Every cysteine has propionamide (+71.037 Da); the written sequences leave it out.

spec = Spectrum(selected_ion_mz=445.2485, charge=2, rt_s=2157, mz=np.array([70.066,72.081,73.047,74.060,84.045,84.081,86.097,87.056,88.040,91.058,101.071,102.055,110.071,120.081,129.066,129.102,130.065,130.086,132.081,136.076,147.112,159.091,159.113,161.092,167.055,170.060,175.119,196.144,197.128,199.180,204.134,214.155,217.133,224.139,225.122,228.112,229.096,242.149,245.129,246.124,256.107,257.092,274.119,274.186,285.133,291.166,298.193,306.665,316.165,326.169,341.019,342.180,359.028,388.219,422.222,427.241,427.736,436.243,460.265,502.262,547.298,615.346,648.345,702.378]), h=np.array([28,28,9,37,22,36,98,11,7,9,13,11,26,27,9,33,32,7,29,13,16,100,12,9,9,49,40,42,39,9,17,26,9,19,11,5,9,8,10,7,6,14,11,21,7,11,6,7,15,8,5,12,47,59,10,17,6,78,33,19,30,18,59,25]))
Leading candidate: QLTSWVR (prob. 0.99)
Mods: none; Elemental formula: C40H64N12O11; Calculated mass: 888.4818 Da; Mass error: +0.8 ppm; Intensity explained: 44%; Source protein: Hydroxyproline dehydrogenase (PRODH2, A6QQ74); Observed mass: 888.482 Da
Explained peaks:
y1+: 175.119
y2+: 274.186
y3+: 460.265
y4+: 547.298
y5+: 648.345
b2+: 242.149
y5-NH3++: 316.165
b2-H2O+: 224.139
b2-NH3+: 225.122
b3-NH3+: 326.169
a1+: 101.071
a2+: 214.155
prec-H2O++: 436.243
Imm-V: 72.081
Imm-T: 74.060
Imm-Q-NH3: 84.045
Imm-L/I: 86.097
Imm-W: 159.091
Probable co-eluting peptide: WSLNPSGK [z=2] - y1+ 147.112, y2+ 204.134, b2+ 274.119, y3+ 291.166, y4+ 388.219, y5+ 502.262, y6+ 615.346, y7+ 702.378

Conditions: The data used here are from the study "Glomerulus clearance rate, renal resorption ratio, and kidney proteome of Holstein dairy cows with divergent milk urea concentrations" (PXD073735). The sample was prepared from Bos taurus. Sample details: strain: German Holstein; material: kidney cortex and medulla; medium: total mixed ration, 15% crude protein. The digest was prepared with trypsin. Spectra from Q Exactive HF.